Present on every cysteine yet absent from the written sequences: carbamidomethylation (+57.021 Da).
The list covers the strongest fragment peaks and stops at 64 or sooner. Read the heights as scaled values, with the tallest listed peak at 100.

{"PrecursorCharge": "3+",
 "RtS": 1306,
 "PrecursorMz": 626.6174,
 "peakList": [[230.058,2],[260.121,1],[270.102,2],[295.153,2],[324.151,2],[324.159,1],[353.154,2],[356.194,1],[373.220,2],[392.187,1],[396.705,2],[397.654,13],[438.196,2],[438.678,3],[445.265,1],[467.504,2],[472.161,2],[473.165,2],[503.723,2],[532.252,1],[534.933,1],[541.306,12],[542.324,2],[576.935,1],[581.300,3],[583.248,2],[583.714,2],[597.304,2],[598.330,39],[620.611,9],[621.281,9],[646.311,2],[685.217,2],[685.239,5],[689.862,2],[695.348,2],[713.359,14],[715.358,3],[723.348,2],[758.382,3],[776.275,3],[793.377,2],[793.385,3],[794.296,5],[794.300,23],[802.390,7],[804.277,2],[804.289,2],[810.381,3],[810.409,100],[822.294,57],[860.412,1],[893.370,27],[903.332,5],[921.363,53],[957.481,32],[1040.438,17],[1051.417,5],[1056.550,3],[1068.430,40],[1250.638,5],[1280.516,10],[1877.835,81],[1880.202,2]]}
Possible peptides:
1. CDSHQGHVFPDGPAPTR (99%)
Modified residues: only the fixed ones | Explained intensity: 86% | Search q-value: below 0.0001 | Source protein: Peptide methionine sulfoxide reductase MsrB (msrB, B8GY23) | Protein positions: 113-129 | Protein's organism: Caulobacter vibrioides | Precursor neutral mass: 1876.830 Da | Order not fixed by the main ion series: C1-D2, H4-Q5, P13-A14, P15-R17
Interpreted peaks: y3 (373.220) | y5 (541.306) | y6 (598.330) | y7 (713.359) | y8 (810.409) | y9 (957.481) | y10 (1056.550) | y11²⁺ (597.304) | y12 (1250.638) | y14²⁺ (758.382) | y15³⁺ (534.933) | b6 (685.239) | b7 (822.294) | b8 (921.363) | b9 (1068.430) | b10²⁺ (583.248) | b11 (1280.516) | y3-NH3 (356.194) | y6-NH3 (581.300) | y7-H2O (695.348) | y8-NH3 (793.385) | y8-H2O²⁺ (396.705) | y15-NH3²⁺ (793.377) | b7-H2O (804.289) | b9-NH3 (1051.417) | a7 (794.300) | a8 (893.370) | a9 (1040.438) | precursor-H2O³⁺ (620.611) | precursor (1877.835) | internal PDGPA (438.196)

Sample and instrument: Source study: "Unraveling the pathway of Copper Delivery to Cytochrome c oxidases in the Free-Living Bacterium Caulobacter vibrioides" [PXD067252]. The sample was obtained from Caulobacter vibrioides NA1000. Sample details: strain: NA1000; material: whole cells. Digestion enzyme: trypsin. The instrument in this experiment was timsTOF Pro.